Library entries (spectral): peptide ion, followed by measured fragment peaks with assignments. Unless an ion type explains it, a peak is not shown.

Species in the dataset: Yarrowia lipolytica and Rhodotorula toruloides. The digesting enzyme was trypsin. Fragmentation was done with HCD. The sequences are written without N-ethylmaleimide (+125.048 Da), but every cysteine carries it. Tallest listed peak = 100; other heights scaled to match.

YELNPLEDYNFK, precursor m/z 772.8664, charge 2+
MZ 120.080 INT 5 <imm F>,
MZ 136.075 INT 34 <imm Y>,
MZ 147.113 INT 6 <y1>,
MZ 228.134 INT 6 <internal LN>,
MZ 265.118 INT 28 <a2>,
MZ 293.113 INT 60 <b2>,
MZ 294.183 INT 4 <y2>,
MZ 406.197 INT 12 <b3>,
MZ 408.226 INT 4 <y3>,
MZ 455.215 INT 4 <internal PLED>,
MZ 513.252 INT 21 <y8++>,
MZ 520.242 INT 11 <b4>,
MZ 571.292 INT 9 <y4>,
MZ 686.314 INT 11 <y5>,
MZ 815.354 INT 13 <y6>,
MZ 928.442 INT 9 <y7>,
MZ 1025.494 INT 100 <y8>,
MZ 1139.539 INT 32 <y9>,
MZ 1252.617 INT 22 <y10>
Chance of being right: 0.99

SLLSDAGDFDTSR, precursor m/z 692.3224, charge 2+
MZ 120.080 INT 7 <imm F>,
MZ 173.128 INT 63 <a2>,
MZ 183.112 INT 19 <b2-H2O>,
MZ 201.122 INT 92 <b2>,
MZ 314.206 INT 17 <b3>,
MZ 363.195 INT 15 <y3>,
MZ 625.296 INT 18 <y5>,
MZ 797.344 INT 45 <y7>,
MZ 868.378 INT 52 <y8>,
MZ 983.404 INT 44 <y9>,
MZ 1070.436 INT 100 <y10>,
MZ 1183.522 INT 39 <y11>
Chance of being right: 0.99

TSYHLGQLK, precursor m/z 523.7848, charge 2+
MZ 110.070 INT 31 <imm H>,
MZ 129.101 INT 28 <y1-H2O>,
MZ 130.085 INT 22 <y1-NH3>,
MZ 136.075 INT 55 <imm Y>,
MZ 147.112 INT 36 <y1>,
MZ 161.091 INT 25 <a2>,
MZ 171.076 INT 23 <b2-H2O>,
MZ 189.086 INT 47 <b2>,
MZ 260.196 INT 25 <y2>,
MZ 299.171 INT 30 <internal LGQ>,
MZ 301.129 INT 11 <internal YH>,
MZ 334.140 INT 15 <b3-H2O>,
MZ 348.213 INT 80 <y6++>,
MZ 388.161 INT 8 <internal SYH>,
MZ 428.245 INT 7 <y4-NH3>,
MZ 429.745 INT 96 <y7++>,
MZ 445.276 INT 71 <y4>,
MZ 461.214 INT 20 <a4>,
MZ 464.255 INT 14 <y8-H2O++>,
MZ 473.262 INT 65 <y8++>,
MZ 489.209 INT 34 <b4>,
MZ 514.776 INT 33 <precursor-H2O++>,
MZ 515.271 INT 12 <precursor-NH3++>,
MZ 558.361 INT 89 <y5>,
MZ 574.294 INT 11 <a5>,
MZ 602.292 INT 25 <b5>,
MZ 659.317 INT 7 <b6>,
MZ 695.420 INT 100 <y6>,
MZ 787.372 INT 38 <b7>,
MZ 858.482 INT 64 <y7>,
MZ 900.458 INT 30 <b8>,
MZ 945.516 INT 15 <y8>
Chance of being right: 0.99

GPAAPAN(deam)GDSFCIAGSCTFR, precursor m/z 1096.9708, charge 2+
MZ 127.086 INT 5 <a2>,
MZ 155.081 INT 10 <b2>,
MZ 226.117 INT 23 <b3>,
MZ 269.159 INT 22 <a4>,
MZ 297.155 INT 18 <b4>,
MZ 456.168 INT 6 <internal PAN(deam)GD>,
MZ 465.249 INT 8 <b6>,
MZ 795.341 INT 13 <y6>,
MZ 866.377 INT 16 <y7>,
MZ 939.887 INT 16 <y16-H2O++>,
MZ 948.896 INT 100 <y16++>,
MZ 984.420 INT 15 <y17++>,
MZ 1207.521 INT 15 <y9>,
MZ 1354.586 INT 6 <y10>,
MZ 1441.614 INT 16 <y11>,
MZ 1556.637 INT 7 <y12>,
MZ 1613.650 INT 20 <y13>,
MZ 1728.699 INT 25 <y14>,
MZ 1799.718 INT 6 <y15>,
MZ 1896.792 INT 36 <y16>
Chance of being right: 0.99

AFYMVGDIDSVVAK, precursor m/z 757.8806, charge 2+
MZ 120.080 INT 6 <imm F>,
MZ 129.102 INT 2 <y1-H2O>,
MZ 136.075 INT 31 <imm Y>,
MZ 191.117 INT 23 <a2>,
MZ 218.149 INT 6 <y2>,
MZ 219.112 INT 26 <b2>,
MZ 267.115 INT 14 <internal YM-CO>,
MZ 295.110 INT 12 <internal YM>,
MZ 311.138 INT 4 <internal FY>,
MZ 317.219 INT 9 <y3>,
MZ 382.175 INT 55 <b3>,
MZ 416.288 INT 3 <y4>,
MZ 485.221 INT 7 <a4>,
MZ 503.319 INT 8 <y5>,
MZ 513.218 INT 10 <b4>,
MZ 584.289 INT 4 <a5>,
MZ 612.285 INT 4 <b5>,
MZ 618.344 INT 5 <y6>,
MZ 648.829 INT 4 <y12++>,
MZ 731.428 INT 10 <y7>,
MZ 846.453 INT 13 <y8>,
MZ 885.455 INT 3 <y9-H2O>,
MZ 903.477 INT 100 <y9>,
MZ 1002.546 INT 63 <y10>,
MZ 1133.585 INT 36 <y11>,
MZ 1296.643 INT 19 <y12>
Chance of being right: 0.99

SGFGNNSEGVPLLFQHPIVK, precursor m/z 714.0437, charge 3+
MZ 120.079 INT 53 <imm F>,
MZ 130.085 INT 5 <y1-NH3>,
MZ 147.111 INT 10 <y1>,
MZ 183.147 INT 8 <internal PL-CO>,
MZ 211.142 INT 8 <internal PL>,
MZ 246.179 INT 9 <y2>,
MZ 274.116 INT 11 <b3-H2O>,
MZ 292.128 INT 8 <b3>,
MZ 324.226 INT 5 <internal PLL>,
MZ 434.753 INT 8 <y7++>,
MZ 456.317 INT 24 <y4>,
MZ 491.296 INT 10 <y8++>,
MZ 560.208 INT 8 <b6-NH3>,
MZ 593.377 INT 15 <y5>,
MZ 596.365 INT 98 <y10++>,
MZ 666.026 INT 16 <y18+++>,
MZ 674.410 INT 14 <y12++>,
MZ 708.040 INT 6 <precursor-H2O+++>,
MZ 721.435 INT 12 <y6>,
MZ 736.414 INT 10 <internal PLLFQH>,
MZ 738.930 INT 14 <y13++>,
MZ 782.448 INT 21 <y14++>,
MZ 832.320 INT 5 <b9-H2O>,
MZ 839.468 INT 16 <y15++>,
MZ 850.333 INT 7 <b9>,
MZ 868.502 INT 44 <y7>,
MZ 896.489 INT 11 <y16++>,
MZ 916.490 INT 10 <y17-NH3++>,
MZ 925.001 INT 43 <y17++>,
MZ 931.392 INT 11 <b10-H2O>,
MZ 932.374 INT 12 <b10-NH3>,
MZ 949.399 INT 16 <b10>,
MZ 981.585 INT 30 <y8>,
MZ 1094.666 INT 8 <y9>,
MZ 1159.537 INT 8 <b12>,
MZ 1191.725 INT 100 <y10>,
MZ 1347.812 INT 7 <y12>
Chance of being right: 0.99